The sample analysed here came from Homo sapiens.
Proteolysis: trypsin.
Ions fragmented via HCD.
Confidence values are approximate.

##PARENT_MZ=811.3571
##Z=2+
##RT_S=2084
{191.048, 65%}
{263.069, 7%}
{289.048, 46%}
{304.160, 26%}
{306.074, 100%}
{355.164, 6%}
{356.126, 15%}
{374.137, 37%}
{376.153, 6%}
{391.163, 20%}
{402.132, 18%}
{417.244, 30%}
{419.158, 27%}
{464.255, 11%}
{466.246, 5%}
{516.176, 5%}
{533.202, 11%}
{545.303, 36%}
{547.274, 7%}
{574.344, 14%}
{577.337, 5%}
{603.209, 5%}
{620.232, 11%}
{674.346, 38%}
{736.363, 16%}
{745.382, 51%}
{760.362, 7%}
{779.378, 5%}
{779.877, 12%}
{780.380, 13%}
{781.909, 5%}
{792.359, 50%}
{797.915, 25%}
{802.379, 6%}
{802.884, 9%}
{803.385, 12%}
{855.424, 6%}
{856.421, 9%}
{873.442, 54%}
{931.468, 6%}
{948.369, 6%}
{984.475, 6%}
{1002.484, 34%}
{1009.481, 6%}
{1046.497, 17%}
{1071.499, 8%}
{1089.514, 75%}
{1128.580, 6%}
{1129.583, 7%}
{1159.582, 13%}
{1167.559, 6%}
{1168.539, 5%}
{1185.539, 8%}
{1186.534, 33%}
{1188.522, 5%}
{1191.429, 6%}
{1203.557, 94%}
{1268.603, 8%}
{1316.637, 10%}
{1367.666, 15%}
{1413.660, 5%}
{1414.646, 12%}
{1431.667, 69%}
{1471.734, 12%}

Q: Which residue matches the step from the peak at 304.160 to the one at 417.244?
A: Taking the difference yields 113.084, in agreement with leucine or isoleucine (L/I), residue mass 113.084.

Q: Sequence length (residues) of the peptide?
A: The peptide has 13 residues.

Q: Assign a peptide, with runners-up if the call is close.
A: [Carbamyl]-M[Oxidation]DLNSEQAEQLER - 99%

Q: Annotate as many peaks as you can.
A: b1 (191.048), y2 (304.160), b2 (306.074), a3 (391.163), y3 (417.244), b3 (419.158), b4-NH3 (516.176), b4 (533.202), y4 (545.303), b5-NH3 (603.209), b5 (620.232), y5 (674.346), y6 (745.382), y7-H2O (855.424), y7-NH3 (856.421), y7 (873.442), b8 (948.369), y8-H2O (984.475), y8 (1002.484), y9-H2O (1071.499), y9 (1089.514), y10-H2O (1185.539), y10-NH3 (1186.534), y10 (1203.557), y11 (1316.637), y12-H2O (1413.660), y12-NH3 (1414.646), y12 (1431.667)

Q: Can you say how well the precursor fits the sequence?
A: With a calculated m/z of 811.3598, the error comes to -3.3 ppm.

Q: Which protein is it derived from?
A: Protein FAM98B (FAM98B, Q52LJ0), residues 197 to 209.

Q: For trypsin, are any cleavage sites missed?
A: Missed sites: 0.